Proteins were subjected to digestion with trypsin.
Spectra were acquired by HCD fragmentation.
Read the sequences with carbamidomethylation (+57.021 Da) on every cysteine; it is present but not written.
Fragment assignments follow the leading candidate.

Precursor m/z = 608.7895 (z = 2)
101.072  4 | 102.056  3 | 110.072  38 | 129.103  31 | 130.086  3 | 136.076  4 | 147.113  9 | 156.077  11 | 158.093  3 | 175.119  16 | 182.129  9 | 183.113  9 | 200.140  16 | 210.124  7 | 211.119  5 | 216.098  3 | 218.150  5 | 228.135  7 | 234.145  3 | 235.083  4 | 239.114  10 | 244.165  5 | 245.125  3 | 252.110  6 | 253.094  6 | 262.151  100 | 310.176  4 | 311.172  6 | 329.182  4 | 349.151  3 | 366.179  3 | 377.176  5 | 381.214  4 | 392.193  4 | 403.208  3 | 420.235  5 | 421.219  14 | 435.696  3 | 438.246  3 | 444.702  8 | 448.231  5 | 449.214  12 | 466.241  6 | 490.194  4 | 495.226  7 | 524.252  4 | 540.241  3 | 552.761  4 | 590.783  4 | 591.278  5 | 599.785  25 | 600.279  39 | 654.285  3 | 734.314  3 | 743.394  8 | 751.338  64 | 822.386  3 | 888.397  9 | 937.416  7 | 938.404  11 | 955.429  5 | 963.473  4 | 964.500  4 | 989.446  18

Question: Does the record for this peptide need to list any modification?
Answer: Yes, the peptide has deamidation on N8.

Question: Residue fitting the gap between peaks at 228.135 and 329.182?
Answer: Observed 101.047, residue mass 101.048, matched to threonine (T).

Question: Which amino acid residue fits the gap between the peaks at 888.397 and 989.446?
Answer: For a gap of 101.049, the match is threonine (T), with residue mass 101.048.

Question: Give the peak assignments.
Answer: 101.072 (a1), 110.072 (H immonium), 136.076 (Y immonium), 158.093 (y1-NH3), 175.119 (y1), 200.140 (a2), 210.124 (b2-H2O), 211.119 (internal TH-CO), 228.135 (b2), 239.114 (internal TH), 245.125 (y2-NH3), 262.151 (y2), 311.172 (b3-H2O), 329.182 (b3), 377.176 (y3), 435.696 (y7-H2O++), 438.246 (a4), 444.702 (y7++), 448.231 (b4-H2O), 449.214 (b4-NH3), 466.241 (b4), 490.194 (internal PNYN[+0.9840]), 495.226 (y8++), 540.241 (y4), 599.785 (precursor-H2O++), 600.279 (precursor-NH3++), 654.285 (y5), 734.314 (y6-NH3), 751.338 (y6), 822.386 (b7-H2O), 888.397 (y7), 937.416 (b8-H2O), 938.404 (b8-NH3), 955.429 (b8), 989.446 (y8)

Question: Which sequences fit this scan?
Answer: QVTHPNYN[+0.9840]SR (prob. 99%)

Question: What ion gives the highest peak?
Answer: The ion observed at m/z 262.151 is y2. It represents the last 2 residues (SR), charge 1+.

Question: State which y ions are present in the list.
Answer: y1, y2, y3, y4, y5, y6, y7 and y8.

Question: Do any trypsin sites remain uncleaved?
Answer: None present.